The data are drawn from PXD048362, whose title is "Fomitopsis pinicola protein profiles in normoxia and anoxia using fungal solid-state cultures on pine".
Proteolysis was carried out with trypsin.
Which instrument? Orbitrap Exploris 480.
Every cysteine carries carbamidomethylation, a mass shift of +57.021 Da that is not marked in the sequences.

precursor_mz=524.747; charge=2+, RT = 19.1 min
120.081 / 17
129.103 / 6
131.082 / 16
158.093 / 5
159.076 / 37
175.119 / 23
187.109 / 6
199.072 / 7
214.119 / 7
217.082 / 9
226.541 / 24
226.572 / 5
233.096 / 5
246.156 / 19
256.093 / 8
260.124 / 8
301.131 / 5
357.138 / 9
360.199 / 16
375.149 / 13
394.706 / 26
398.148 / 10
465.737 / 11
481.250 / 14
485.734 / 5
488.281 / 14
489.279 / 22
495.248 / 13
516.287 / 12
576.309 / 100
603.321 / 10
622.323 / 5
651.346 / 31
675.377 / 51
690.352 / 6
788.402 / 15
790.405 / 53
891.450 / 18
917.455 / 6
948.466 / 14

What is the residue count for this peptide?
The peptide has 8 residues.

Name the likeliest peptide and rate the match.
MEHYLEAR, secure, 99%

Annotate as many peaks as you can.
  175.12 y_1+
  246.16 y_2+
  488.28 y_4+
  651.35 y_5+
  788.40 y_6+
  394.71 y_6++
  917.46 y_7+
  398.15 b_3+
  158.09 y_1-NH3+
  233.10 a_2+
Likely co-fragmented peptide: TGTDVSSNLR (2+), giving b_2+ 159.08, b_3+ 260.12, b_4+ 375.15, y_4+ 489.28, y_5+ 576.31, y_6+ 675.38, y_7+ 790.41, y_8+ 891.45